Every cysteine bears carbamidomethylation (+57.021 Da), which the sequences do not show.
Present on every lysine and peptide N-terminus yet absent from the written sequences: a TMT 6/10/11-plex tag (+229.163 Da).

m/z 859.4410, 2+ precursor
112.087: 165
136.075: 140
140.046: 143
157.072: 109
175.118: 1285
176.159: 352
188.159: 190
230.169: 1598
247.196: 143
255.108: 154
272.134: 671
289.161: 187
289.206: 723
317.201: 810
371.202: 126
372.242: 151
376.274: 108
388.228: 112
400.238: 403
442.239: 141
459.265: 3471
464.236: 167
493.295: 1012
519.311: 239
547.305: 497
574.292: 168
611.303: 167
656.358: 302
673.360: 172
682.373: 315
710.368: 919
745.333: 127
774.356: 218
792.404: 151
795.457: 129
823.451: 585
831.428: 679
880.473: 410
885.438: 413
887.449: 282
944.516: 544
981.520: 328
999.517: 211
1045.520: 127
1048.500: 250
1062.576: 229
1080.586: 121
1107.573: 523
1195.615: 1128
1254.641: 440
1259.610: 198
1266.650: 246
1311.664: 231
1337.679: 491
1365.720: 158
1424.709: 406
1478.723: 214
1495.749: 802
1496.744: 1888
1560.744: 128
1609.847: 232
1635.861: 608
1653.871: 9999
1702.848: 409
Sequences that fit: {"SM[+15.9949]FYLGTVDAVNR": "99%"}
Modified residues: oxidation on M2; Intensity explained: 48%; Bond coverage: 11 of 12; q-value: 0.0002; Protein's organism: Nematostella vectensis; Neutral mass: 1716.867 Da; Order taken from the database: G6-T7
Fragment annotation:
  459.27 y4
  230.17 intact tag
  175.12 y1
  1195.62 b9-CH4SO
  710.37 b4-CH4SO
  317.20 b1
  289.21 a1
  831.43 y8
  272.13 y2-NH3
  823.45 b5-CH4SO
  944.52 y9
  1107.57 y10
  547.31 b3-CH4SO
  1337.68 y12-CH4SO
  1254.64 y11
  880.47 b6-CH4SO
  400.24 b2-CH4SO
  981.52 b7-CH4SO
  887.45 b5
  1266.65 b10-CH4SO
  1259.61 b9
  289.16 y2
  673.36 y6
  574.29 y5
  611.30 b3
  464.24 b2
  112.09 immonium R-NH3
  1365.72 b11-CH4SO
  442.24 y4-NH3
  136.08 immonium Y
  1045.52 b7
  371.20 y3-NH3
  1080.59 b8-CH4SO
  388.23 y3

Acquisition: Sample: Nematostella vectensis. Conditions of this sample: material: decellularized mesoglea (extracellular matrix). Enzymatic digestion was performed using trypsin. Source instrument: Q Exactive.